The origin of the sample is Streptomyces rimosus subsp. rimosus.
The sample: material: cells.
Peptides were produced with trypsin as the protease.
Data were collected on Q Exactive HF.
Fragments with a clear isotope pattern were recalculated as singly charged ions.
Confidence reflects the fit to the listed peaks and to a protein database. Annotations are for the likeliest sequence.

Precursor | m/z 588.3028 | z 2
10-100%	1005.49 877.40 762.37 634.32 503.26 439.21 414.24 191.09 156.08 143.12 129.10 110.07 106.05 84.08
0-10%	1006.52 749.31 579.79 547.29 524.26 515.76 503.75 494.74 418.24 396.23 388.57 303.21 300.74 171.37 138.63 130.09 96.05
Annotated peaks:
303.21	y2
418.24	y3
547.29	y4
634.32	y5
762.37	y6
877.40	y7
439.21	y7^2
1005.49	y8
503.26	y8^2
414.24	b4
129.10	y1-H2O
130.09	y1-NH3
494.74	y8-NH3^2
396.23	b4-H2O
143.12	a2
579.79	p-NH3^2
84.08	imm K-NH3
Best match: GIKDQSEDRK - near certain, 99%
Mods: none | Calculated mass: 1174.5942 Da | Backbone bonds with an ion: 7 of 9 | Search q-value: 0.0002